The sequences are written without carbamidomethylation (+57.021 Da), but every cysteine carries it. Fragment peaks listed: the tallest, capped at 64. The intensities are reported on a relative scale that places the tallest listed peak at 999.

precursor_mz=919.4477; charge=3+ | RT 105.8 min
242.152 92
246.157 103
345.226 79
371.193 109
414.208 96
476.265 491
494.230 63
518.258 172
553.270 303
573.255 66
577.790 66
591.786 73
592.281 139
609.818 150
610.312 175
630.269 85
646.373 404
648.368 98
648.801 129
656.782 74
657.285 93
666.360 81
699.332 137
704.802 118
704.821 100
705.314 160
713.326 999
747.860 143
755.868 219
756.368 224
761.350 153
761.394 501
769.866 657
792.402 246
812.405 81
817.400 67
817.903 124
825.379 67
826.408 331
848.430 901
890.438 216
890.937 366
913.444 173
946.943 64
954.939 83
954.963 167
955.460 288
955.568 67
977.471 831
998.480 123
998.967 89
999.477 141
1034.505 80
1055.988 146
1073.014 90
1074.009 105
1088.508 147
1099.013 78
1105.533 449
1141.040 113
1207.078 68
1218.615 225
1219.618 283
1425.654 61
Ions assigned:
246.16	y2
345.23	y3
848.43	y8
977.47	y9
1105.53	y10
553.27	y10^2
1218.62	y11
609.82	y11^2
666.36	y12^2
792.40	b7
1034.51	b9
648.80	b11^2
1425.65	b12
713.33	b12^2
769.87	b13^2
826.41	b14^2
890.44	b15^2
954.96	b16^2
1088.51	y10-17
761.35	b13-17^2
817.40	b14-18^2
817.90	b14-17^2
913.44	prec-18^3
242.15	int. IQ
371.19	int. LQE
890.94	b15^2+i
955.46	b16^2+i
1219.62	y11+i
ID: IENHQGIQNFDEILQEADGIM[Oxidation]VAR [probable, 90%]
Mods: oxidation on M21
Elemental formula: C117H186N34O41S
Theoretical neutral mass: 2755.3235 Da
Precursor error: -0.8 ppm
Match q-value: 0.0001
Observed mass: 2755.321 Da

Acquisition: Sample species: Adineta vaga. The sample: material: whole animal soluble protein extract. Proteins were cut into peptides with trypsin. Note that the instrument was timsTOF Pro.